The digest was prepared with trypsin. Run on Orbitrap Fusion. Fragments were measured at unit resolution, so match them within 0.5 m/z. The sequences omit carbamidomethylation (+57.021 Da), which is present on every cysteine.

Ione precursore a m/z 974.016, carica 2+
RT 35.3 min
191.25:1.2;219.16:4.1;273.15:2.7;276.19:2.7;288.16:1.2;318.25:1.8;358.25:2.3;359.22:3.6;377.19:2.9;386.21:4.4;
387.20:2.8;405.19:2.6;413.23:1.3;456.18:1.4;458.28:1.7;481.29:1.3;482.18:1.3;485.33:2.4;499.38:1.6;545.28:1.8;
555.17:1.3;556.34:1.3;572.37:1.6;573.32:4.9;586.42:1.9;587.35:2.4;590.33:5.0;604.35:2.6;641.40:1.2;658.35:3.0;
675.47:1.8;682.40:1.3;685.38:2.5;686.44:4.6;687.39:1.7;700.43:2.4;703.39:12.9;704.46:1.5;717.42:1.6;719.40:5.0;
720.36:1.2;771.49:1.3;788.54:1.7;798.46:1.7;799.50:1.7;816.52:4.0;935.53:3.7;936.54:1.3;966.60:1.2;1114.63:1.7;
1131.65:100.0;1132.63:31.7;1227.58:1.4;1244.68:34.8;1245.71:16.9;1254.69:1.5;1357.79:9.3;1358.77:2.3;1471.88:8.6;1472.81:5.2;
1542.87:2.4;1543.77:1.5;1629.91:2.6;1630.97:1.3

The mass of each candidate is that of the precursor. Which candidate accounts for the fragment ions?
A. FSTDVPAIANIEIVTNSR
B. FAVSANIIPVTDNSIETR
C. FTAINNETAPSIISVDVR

Option B, FAVSANIIPVTDNSIETR.

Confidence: secure
Interpreted peaks:
276.19 → y2
719.40 → y6
935.53 → y8
1131.65 → y10
1244.68 → y11
1357.79 → y12
1471.88 → y13
1629.91 → y15
219.16 → b2
318.25 → b3
590.33 → b6
703.39 → b7
816.52 → b8
587.35 → y5-H2O
572.37 → b6-H2O
573.32 → b6-NH3
685.38 → b7-H2O
686.44 → b7-NH3
377.19 → a4
687.39 → b7-NH3 M+1
704.46 → b7 M+1
720.36 → y6 M+1
936.54 → y8 M+1
1132.63 → y10 M+1
1245.71 → y11 M+1
1358.77 → y12 M+1
1472.81 → y13 M+1
1630.97 → y15 M+1